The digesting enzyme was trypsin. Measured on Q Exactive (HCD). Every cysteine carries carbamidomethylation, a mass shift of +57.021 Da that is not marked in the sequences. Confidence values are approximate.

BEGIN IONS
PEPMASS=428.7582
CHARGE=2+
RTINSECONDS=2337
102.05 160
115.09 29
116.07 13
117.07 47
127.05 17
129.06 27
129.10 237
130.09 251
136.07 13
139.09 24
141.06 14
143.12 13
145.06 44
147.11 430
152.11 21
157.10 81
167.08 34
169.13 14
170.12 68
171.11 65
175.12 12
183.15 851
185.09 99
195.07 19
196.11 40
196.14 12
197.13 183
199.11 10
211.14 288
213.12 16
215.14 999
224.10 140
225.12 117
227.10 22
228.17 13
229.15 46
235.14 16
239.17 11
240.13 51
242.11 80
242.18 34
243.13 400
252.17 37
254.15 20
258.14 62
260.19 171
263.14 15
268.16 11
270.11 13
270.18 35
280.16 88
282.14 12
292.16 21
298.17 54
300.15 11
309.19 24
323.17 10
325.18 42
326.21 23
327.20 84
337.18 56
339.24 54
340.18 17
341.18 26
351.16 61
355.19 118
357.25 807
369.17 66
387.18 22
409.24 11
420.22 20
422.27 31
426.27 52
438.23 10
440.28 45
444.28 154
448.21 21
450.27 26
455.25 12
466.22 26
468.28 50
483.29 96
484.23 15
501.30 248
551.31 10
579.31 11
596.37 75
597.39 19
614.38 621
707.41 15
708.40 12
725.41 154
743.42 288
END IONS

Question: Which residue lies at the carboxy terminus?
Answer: Lysine (K)

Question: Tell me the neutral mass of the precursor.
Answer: Result 855.502 Da; calc: (m/z − 1.00728) × 2.

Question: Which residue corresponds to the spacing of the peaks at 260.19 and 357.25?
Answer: The peaks are 97.06 apart, matching proline (P) with residue mass 97.05.

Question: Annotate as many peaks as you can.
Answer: 147.11 (y1+), 260.19 (y2+), 357.25 (y3+), 444.28 (y4+), 501.30 (y5+), 614.38 (y6+), 743.42 (y7+), 243.13 (b2+), 129.10 (y1-H2O+), 130.09 (y1-NH3+), 242.18 (y2-H2O+), 339.24 (y3-H2O+), 426.27 (y4-H2O+), 483.29 (y5-H2O+), 596.37 (y6-H2O+), 725.41 (y7-H2O+), 225.12 (b2-H2O+), 579.31 (b6-H2O+), 215.14 (a2+), 117.07 (int(GS-CO)), 127.05 (int(GS-H2O)), 143.12 (int(LG-CO)), 145.06 (int(GS)), 157.10 (int(SP-CO)), 167.08 (int(SP-H2O)), 171.11 (int(LG)), 183.15 (int(PI-CO)), 185.09 (int(SP)), 211.14 (int(PI)), 224.10 (int(GSP-H2O)), 240.13 (int(LGS-H2O)), 242.11 (int(GSP)), 258.14 (int(LGS)), 280.16 (int(SPI-H2O)), 282.14 (int(ELG-H2O)), 298.17 (int(SPI)), 300.15 (int(ELG)), 355.19 (int(LGSP)), 387.18 (int(ELGS)), 102.05 (imm E)

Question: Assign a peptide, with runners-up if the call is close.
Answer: IELGSPIK
Certainty: secure

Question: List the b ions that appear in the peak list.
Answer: b2.

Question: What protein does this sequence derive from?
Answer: Large ribosomal subunit protein bL9 (rplI, Q9X8U5), residues 115 to 122.